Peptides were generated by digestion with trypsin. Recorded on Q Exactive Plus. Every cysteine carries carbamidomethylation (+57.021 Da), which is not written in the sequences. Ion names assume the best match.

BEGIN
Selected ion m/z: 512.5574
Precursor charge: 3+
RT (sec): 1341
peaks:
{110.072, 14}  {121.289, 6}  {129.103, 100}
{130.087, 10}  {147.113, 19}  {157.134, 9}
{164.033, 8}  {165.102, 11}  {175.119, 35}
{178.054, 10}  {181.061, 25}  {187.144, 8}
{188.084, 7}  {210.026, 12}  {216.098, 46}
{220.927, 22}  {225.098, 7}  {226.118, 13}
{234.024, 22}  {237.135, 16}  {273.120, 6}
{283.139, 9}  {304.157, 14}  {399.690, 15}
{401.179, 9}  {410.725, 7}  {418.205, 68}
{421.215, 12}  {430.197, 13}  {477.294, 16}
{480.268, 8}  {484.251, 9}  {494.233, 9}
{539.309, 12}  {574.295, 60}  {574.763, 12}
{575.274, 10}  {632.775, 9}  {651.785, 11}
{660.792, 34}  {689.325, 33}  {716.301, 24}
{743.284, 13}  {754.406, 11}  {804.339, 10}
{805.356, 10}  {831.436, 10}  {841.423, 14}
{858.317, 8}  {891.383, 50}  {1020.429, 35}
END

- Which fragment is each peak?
  y1 175.119; b2 216.098; b3 273.120; y3-17 401.179; y3 418.205; internal GDKE 430.197; y5 574.295; y10^2 574.763; y12-18^2 651.785; y12^2 660.792; y6 689.325; y13-17^2 716.301; y8 891.383; y9 1020.429

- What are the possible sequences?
  1. SQGDKESDDGVNER (99%)

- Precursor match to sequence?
  Against the calculated m/z of 512.5571, the error is +0.5 ppm.

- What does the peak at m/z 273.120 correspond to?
  That's b3 at m/z 273.120, in other words the first 3 residues (SQG), charge 1+.